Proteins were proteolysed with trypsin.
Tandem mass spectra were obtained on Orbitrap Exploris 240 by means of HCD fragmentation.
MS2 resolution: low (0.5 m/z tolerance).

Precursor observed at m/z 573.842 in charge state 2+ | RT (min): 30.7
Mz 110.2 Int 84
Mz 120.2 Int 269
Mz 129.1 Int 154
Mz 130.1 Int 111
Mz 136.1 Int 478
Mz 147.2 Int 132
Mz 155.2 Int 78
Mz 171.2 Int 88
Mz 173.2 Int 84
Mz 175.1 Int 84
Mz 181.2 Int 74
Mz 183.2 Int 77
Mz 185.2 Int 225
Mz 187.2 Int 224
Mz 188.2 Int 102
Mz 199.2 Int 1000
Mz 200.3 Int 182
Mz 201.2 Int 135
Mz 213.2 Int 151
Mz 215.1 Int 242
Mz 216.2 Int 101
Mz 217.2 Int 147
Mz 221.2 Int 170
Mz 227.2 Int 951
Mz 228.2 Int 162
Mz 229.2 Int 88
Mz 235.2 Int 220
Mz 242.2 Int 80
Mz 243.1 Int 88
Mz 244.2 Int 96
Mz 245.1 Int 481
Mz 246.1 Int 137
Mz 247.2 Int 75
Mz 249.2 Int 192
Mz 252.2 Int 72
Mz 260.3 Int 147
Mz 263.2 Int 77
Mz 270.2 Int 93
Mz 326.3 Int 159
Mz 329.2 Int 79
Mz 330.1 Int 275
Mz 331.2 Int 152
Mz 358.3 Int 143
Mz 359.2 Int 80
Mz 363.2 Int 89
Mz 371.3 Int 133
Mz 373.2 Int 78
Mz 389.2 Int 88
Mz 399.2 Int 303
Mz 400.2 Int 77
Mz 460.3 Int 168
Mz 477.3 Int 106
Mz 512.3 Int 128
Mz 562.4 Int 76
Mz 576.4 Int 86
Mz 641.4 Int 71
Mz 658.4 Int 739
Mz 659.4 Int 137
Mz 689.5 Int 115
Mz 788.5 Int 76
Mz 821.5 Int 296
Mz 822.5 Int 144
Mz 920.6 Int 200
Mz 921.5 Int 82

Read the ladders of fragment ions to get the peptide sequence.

The precursor ion (m/z 573.842, charge 2+) has a neutral mass of 1145.669 Da.

y ladder from the C-terminus, baseline water + proton = 19.018:
y1 147.2: +128.2 = K/Q
y2 260.3: +113.1 = L/I
y3 389.2: +128.9 = E
y4 460.3: +71.1 = A
y6 658.4: +198.1 = a gap (could be P + T, or V + V, in either order)
y7 821.5: +163.1 = Y
y8 920.6: +99.1 = V
Delta mass, final y ion to intact peptide (MH+): 226.1 = a gap (could be E + P, or L/I + L/I, in either order)

b ions, from the N-terminus, starting at a proton (1.007):
b2 227.2: +226.2 = a gap (could be E + P, or L/I + L/I, in either order)
b3 326.3: +99.1 = V

The steps fix [gap 226.2]VY[gap 198.1]AEL(K/Q), where a mass stands for residues that they leave open. L is written for L/I.

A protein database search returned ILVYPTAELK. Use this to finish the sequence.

- IL: calculated 226.168, observed 226.2
- PT: calculated 198.100, observed 198.1
The peptide's calculated mass is 1145.670 Da.

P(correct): 99%
Explained peaks: 129.1 -> y1-H2O; 136.1 -> imm(Y); 147.2 -> y1; 199.2 -> a2; 227.2 -> b2; 242.2 -> y2-H2O; 260.3 -> y2; 326.3 -> b3; 371.3 -> y3-H2O; 389.2 -> y3; 460.3 -> y4; 641.4 -> y6-NH3; 658.4 -> y6; 659.4 -> y6 M+1; 821.5 -> y7; 822.5 -> y7 M+1; 920.6 -> y8; 921.5 -> y8 M+1